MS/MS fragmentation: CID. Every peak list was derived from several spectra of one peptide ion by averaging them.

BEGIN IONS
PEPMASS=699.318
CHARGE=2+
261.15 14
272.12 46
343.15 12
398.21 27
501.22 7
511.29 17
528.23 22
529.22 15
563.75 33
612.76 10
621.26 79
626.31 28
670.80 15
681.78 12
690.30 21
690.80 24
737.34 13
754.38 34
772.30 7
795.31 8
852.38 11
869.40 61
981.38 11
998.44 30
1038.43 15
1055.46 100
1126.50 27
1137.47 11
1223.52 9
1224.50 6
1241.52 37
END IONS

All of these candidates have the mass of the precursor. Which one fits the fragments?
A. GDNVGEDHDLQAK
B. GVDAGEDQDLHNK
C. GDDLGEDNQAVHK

B
Matched b and y ion counts: 1 for A, 19 for B and 1 for C.

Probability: 0.99
Annotated peaks: 261.15: y_2, 272.12: b_3, 343.15: b_4, 398.21: y_3, 501.22: a_6, 511.29: y_4, 528.23: y_9(2+), 529.22: b_6, 563.75: y_10(2+), 612.76: y_11-17(2+), 621.26: y_11(2+), 626.31: y_5, 670.80: y_12(2+), 690.30: precursor-18(2+), 690.80: precursor-17(2+), 737.34: y_6-17, 754.38: y_6, 772.30: b_8, 852.38: y_7-17, 869.40: y_7, 998.44: y_8, 1038.43: y_9-17, 1055.46: y_9, 1126.50: y_10, 1137.47: b_11, 1223.52: y_11-18, 1224.50: y_11-17, 1241.52: y_11